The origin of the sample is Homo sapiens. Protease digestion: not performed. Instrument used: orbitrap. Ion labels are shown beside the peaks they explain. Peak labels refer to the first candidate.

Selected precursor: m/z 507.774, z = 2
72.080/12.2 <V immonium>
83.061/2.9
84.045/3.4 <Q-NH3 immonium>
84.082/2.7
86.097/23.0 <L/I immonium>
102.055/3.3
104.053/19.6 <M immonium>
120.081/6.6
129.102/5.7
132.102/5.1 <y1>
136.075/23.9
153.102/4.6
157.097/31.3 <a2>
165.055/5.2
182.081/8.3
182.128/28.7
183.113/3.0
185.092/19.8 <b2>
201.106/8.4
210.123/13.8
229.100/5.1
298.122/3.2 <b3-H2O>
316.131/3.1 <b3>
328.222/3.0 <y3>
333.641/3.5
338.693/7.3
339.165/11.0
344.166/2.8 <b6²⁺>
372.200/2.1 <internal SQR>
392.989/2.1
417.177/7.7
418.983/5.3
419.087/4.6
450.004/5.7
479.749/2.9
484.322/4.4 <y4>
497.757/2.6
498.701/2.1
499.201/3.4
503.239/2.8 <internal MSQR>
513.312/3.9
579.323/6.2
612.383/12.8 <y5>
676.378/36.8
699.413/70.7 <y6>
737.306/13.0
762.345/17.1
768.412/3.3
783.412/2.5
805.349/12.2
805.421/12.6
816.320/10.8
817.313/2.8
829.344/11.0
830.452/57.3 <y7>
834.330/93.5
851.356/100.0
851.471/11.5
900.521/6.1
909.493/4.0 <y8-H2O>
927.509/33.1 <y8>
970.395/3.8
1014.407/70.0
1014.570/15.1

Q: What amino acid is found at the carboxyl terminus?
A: L/I (leucine or isoleucine).

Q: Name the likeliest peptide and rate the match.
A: SPMSQRPVL
Confidence: almost certain, 99%

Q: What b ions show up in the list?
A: b2, b3 and b6.

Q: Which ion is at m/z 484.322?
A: mz=484.322; ion=y4; description=the last 4 residues (RPVL), charge 1+

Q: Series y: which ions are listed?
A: y1, y3, y4, y5, y6, y7 and y8.